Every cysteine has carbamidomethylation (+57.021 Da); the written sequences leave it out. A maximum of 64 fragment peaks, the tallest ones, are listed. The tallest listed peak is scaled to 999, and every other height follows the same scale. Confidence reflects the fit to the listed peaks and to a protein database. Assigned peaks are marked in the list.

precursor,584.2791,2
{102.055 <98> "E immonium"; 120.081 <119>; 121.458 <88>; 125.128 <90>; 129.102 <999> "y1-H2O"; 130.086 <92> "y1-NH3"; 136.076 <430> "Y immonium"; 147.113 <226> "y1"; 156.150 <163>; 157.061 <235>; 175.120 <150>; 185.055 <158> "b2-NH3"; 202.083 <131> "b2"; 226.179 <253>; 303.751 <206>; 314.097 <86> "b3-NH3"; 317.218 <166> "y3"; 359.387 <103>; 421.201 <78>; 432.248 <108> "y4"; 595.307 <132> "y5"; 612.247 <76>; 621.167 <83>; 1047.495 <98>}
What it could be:
- SNEELYDGLK (prob. 0.99)
Formula: C50H78N12O20; Calculated mass: 1166.5455 Da; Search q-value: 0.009; From protein: GCS light chain (Gclm, Q9VCW6); Protein positions: 29-38; Observed mass: 1166.544 Da; Stretches of unproven order: S1-N2, E3-L5, G8-L9

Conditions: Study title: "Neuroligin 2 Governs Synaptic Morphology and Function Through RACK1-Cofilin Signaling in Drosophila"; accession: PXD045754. Organism: Drosophila melanogaster. The sample: extract: affinity pull-down. Protease for the digest: trypsin. MS instrument: Q Exactive | fragmentation: HCD.